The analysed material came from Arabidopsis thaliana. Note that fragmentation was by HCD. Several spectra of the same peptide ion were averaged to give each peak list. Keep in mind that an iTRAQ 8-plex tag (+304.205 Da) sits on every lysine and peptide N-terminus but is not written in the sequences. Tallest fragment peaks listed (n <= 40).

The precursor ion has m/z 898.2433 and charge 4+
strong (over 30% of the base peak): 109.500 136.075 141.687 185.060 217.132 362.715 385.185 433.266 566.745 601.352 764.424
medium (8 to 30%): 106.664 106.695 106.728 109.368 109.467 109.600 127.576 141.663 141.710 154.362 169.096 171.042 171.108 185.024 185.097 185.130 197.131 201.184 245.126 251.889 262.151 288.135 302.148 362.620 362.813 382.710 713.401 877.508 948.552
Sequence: QPAYLALQPFGTVPAVVDGDYKIFESR - 0.60
Annotated peaks: b1 at 433.266, b4 at 764.424, b3 at 601.352, imm Y at 136.075, b6 at 948.552, b5 at 877.508, y2-NH3 at 245.126, y2 at 262.151, int. PFG at 302.148